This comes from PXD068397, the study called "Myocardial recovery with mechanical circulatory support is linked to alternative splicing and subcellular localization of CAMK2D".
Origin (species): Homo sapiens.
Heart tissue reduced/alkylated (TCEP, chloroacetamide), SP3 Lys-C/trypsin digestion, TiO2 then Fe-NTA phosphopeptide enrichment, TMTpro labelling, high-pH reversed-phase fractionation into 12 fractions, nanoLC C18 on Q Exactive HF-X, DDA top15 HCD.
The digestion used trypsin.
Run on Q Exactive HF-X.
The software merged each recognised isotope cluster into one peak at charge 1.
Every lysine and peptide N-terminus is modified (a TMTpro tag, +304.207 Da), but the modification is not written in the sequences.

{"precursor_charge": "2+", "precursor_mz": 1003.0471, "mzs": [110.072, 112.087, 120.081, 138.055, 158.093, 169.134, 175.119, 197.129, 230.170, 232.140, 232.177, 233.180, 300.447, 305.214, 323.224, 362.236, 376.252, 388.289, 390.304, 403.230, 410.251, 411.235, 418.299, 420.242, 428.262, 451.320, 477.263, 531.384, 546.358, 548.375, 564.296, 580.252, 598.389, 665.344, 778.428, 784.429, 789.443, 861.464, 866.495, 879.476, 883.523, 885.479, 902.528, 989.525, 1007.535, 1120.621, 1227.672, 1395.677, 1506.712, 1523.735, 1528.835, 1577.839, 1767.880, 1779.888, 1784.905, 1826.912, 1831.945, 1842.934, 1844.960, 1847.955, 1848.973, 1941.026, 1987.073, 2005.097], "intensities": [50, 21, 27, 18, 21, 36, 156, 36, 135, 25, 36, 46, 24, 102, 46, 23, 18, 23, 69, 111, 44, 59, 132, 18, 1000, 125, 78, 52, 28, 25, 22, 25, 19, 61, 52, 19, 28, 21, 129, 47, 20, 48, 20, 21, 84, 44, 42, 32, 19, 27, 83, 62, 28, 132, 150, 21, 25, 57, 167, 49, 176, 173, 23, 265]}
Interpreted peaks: 175.12 (y1 +R) | 232.14 (y2 +G) | 428.26 (y4 +PV) | 784.43 (y8) | 885.48 (y9 +T) | 1227.67 (y12 +TQI) | 1528.84 (y15 +STL) | 362.24 (b1 +G) | 477.26 (b2 +D) | 564.30 (b3 +S) | 665.34 (b4 +T) | 778.43 (b5 +L) | 879.48 (b6 +T) | 1007.54 (b7 +Q) | 1120.62 (b8 +I) | 1577.84 (b13) | 158.09 (y1-17) | 410.25 (y4-18) | 411.24 (y4-17) | 861.46 (b6-18) | 989.53 (b7-18) | 2005.10 (p) | 169.13 (int(PV-28)) | 197.13 (int(PV)) | 112.09 (immonium R-17) | 305.21 (cleaved tag)
Rank 1: GDSTLTQITAGLDPVGR
Match probability: 99%
Modifications: only the fixed ones
Elemental formula: C79[13C]7H146N22[15N]2O30
Monoisotopic mass: 2004.0812 Da
Precursor error: -0.8 ppm
Matched intensity: 52%
Backbone bonds with an ion: 12 of 16
Protein match: Guanine nucleotide-binding protein G(I)/G(S)/G(T) subunit beta-2 (GNB2, P62879)
Organism: Homo sapiens
Measured neutral mass: 2004.080 Da
Termini: one end was not made by the enzyme